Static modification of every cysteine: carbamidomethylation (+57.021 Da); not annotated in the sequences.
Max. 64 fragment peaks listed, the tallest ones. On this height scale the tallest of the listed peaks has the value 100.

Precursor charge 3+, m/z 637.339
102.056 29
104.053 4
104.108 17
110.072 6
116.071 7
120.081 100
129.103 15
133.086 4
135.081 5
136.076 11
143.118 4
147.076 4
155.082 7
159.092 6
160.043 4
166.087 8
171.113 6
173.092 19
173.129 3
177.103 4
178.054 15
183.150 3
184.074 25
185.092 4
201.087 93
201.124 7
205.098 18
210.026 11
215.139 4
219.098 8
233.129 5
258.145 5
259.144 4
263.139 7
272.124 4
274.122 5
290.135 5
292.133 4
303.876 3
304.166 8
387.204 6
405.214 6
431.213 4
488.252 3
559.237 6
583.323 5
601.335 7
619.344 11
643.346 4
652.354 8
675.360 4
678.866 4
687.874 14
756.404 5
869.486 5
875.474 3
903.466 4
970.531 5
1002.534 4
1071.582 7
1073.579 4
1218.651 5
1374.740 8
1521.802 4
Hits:
1. FGVTTLDIVRSNAFVAEA - confident, 99%
Modified residues: none; Monoisotopic mass: 1908.9945 Da; Intensity explained: 59%; Backbone bonds with an ion: 9 of 17; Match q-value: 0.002; Order taken from the database: F1-G2, T5-L6, D7-N12, E17-A18
Annotated peaks:
immonium F: 120.08
y2-H2O+: 201.09
immonium E: 102.06
b2+: 205.10
b13++: 687.87
b6+: 619.34
b13+: 1374.74
b12++: 652.35
b3+: 304.17
y2+: 219.10
int. VT: 201.12
b6-H2O+: 601.34
int. VA: 171.11
b4+: 405.21
b4-H2O+: 387.20
int. GVT: 258.15
y3+: 290.14
int. VA-CO: 143.12
int. TTLD: 431.21
int. TL: 215.14
b12-H2O++: 643.35
b13-H2O++: 678.87
b14+: 1521.80
a2+: 177.10
y3-H2O+: 272.12
int. VT-CO: 173.13
b5-H2O+: 488.25

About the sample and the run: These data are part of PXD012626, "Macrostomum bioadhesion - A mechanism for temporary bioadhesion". Sample organism: Macrostomum lignano. The sample: strain: DV1; material: tail tissue; extract: deglycosylated. The proteins were cleaved with Lys-N. Mass spectrometer: Q Exactive. Fragmentation method: HCD.